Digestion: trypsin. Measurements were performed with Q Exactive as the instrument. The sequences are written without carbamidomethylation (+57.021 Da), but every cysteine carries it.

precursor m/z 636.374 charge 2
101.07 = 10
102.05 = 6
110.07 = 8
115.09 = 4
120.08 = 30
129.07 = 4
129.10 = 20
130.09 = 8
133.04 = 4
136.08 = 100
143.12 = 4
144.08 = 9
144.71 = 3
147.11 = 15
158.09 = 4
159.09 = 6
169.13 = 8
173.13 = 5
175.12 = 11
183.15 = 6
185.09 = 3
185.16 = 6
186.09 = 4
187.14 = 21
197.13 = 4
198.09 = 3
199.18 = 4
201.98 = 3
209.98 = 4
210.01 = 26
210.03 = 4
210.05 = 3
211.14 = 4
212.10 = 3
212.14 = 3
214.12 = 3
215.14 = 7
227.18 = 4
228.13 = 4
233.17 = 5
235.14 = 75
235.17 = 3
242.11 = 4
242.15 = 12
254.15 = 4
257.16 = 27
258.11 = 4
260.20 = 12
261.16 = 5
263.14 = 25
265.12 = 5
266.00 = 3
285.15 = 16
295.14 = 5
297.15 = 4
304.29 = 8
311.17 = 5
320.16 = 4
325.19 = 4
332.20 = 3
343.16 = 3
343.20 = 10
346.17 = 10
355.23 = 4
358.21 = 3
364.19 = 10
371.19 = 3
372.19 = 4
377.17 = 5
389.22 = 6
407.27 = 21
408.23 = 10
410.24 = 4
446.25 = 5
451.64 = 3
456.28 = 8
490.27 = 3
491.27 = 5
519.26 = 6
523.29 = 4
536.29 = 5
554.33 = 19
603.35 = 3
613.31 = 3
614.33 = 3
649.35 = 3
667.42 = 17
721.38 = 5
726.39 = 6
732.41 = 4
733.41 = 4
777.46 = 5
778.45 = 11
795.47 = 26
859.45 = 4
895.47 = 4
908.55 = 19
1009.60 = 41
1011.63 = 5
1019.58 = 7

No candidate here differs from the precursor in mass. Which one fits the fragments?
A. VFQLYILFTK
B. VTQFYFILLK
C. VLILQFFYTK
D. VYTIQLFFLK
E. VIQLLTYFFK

Answer: D

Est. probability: 99%
Fragment annotation: imm Q (101.07), imm F (120.08), y1-H2O (129.10), y1-NH3 (130.09), imm Y (136.08), y1 (147.11), int(TI-CO) (187.14), int(TI-H2O) (197.13), int(TI) (215.14), int(LF-CO) (233.17), a2 (235.14), int(IQ) (242.15), y2 (260.20), int(LF) (261.16), b2 (263.14), int(YT) (265.12), int(FF) (295.14), int(TIQ-H2O) (325.19), int(TIQ) (343.20), b3-H2O (346.17), int(IQL) (355.23), b3 (364.19), int(QLF) (389.22), y3 (407.27), int(LFF) (408.23), int(TIQL) (456.28), int(QLFF) (536.29), y4 (554.33), y5 (667.42), y6-NH3 (778.45), y6 (795.47), y7 (908.55), y8 (1009.60)